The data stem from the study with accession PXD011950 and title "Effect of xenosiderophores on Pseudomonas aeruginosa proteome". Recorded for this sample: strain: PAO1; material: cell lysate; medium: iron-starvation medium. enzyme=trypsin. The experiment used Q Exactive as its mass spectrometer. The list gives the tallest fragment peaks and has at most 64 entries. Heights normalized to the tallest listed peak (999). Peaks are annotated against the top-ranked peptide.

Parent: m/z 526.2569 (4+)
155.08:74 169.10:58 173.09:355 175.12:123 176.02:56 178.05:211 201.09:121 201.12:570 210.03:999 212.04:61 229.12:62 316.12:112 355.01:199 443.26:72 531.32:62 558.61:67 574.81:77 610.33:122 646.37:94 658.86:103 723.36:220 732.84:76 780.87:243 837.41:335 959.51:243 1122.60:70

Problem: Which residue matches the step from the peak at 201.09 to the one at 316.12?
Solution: It works out to 115.03, which fits aspartate (D) (residue mass 115.03).

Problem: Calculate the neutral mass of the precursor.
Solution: 2100.998 Da, found by subtracting 1.00728 from the m/z and multiplying the difference by 4.

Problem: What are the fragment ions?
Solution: y1 175.12 | y4 531.32 | y8 959.51 | y9 1122.60 | y12 2+ 723.36 | y13 2+ 780.87 | y14 2+ 837.41 | y14 3+ 558.61 | b2 201.09 | b3 316.12 | a2 173.09 | int. DI-CO 201.12 | int. DI 229.12

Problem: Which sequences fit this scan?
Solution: AEDILDADHYGLEEVKER
Conf.: confident, 99%